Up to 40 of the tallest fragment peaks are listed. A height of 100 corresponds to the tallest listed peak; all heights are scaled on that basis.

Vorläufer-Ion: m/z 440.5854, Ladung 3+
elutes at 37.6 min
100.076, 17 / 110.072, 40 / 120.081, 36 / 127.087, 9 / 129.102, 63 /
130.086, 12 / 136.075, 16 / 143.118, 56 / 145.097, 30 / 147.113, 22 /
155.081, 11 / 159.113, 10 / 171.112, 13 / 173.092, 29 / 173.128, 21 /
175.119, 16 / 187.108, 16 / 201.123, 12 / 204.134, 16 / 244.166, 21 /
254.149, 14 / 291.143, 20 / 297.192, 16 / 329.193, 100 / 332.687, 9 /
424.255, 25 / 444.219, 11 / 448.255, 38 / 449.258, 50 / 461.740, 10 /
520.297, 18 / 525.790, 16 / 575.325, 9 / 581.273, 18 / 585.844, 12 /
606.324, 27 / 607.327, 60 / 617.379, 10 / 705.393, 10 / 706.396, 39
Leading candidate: GIVKDIIHDPGR [near certain, 99%]
Elemental formula: C58H98N18O17
Ion assignments: 110.072 (immonium H), 143.118 (a(2)), 171.112 (b(2)), 175.119 (y(1)), 291.143 (y(5)++), 329.193 (y(3)), 444.219 (y(4)), 461.740 (y(8)++), 525.790 (y(9)++), 575.325 (y(10)++), 581.273 (y(5))

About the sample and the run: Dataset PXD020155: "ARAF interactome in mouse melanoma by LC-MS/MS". Source organism: Mus musculus. Experimental condition: strain: NRAS-mutated mouse melanoma cells; material: cultured melanoma cells; medium: HAM F-12 with 10% fetal bovine serum; extract: anti-ARAF immunoprecipitation, on-bead tryptic digest. Digestion enzyme: trypsin. Spectra were recorded on Q Exactive HF-X using HCD fragmentation.